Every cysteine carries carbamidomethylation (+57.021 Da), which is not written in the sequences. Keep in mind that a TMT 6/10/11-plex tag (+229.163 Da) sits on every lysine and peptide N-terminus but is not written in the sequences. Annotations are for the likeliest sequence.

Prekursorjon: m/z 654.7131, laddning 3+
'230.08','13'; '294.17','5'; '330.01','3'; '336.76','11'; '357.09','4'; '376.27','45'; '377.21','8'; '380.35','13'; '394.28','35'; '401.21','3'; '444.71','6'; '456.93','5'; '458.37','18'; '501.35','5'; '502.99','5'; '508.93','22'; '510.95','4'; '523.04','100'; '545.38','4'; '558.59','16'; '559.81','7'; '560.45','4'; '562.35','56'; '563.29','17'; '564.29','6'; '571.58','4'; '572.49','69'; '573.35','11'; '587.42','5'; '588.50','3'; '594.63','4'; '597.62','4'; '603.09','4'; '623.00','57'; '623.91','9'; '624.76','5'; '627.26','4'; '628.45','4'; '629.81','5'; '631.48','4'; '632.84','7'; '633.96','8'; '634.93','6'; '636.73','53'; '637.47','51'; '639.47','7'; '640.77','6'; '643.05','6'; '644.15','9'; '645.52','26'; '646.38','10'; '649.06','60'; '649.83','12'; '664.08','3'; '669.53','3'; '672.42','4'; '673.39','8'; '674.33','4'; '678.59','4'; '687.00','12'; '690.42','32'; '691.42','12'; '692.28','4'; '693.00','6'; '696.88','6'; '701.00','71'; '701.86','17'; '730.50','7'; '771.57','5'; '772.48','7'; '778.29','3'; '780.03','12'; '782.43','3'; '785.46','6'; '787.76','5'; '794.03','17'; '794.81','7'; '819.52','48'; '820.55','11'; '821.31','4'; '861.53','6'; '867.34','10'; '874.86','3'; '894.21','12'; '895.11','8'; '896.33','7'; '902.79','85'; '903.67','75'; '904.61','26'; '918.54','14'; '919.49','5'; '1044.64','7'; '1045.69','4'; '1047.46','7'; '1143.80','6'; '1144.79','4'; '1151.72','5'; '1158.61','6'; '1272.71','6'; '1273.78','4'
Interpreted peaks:
b(5)²⁺: 523.04
b(8)²⁺: 701.00
b(6)²⁺: 572.49
parent-H2O³⁺: 649.06
y(2): 562.35
b(7)²⁺: 636.73
y(4): 819.52
y(1): 376.27
b(3)²⁺: 394.28
y(3): 690.42
b(4)²⁺: 458.37
y(2) 13C: 563.29
b(9)²⁺: 794.03
y(5): 918.54
y(3) 13C: 691.42
y(4) 13C: 820.55
y(3)-NH3: 673.39
y(1) 13C: 377.21
b(5): 1044.64
b(7): 1272.71
b(6): 1143.80
b(1): 587.42
y(5) 13C: 919.49
y(2)-NH3: 545.38
b(5) 13C: 1045.69
y(3)-NH3 13C: 674.33
b(7) 13C: 1273.78
b(6) 13C: 1144.79
y(3)-H2O: 672.42
Suggested sequence: KAEQEVEQWK
Probability correct: 99%
Modifications: only the fixed ones | Calculated monoisotopic mass: 1961.1191 Da | Error: -0.8 ppm | Cleavages seen: 8 of 9 | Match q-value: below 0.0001 | Protein's organism: Homo sapiens | Stretches of unproven order: A2-E3

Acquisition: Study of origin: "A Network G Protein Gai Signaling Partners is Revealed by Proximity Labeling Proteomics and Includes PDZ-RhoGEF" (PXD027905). The origin of the sample is Homo sapiens. Digestion was done with trypsin. Precursors were fragmented using CID; instrument: Orbitrap Fusion. Fragment tolerance: 0.5 m/z.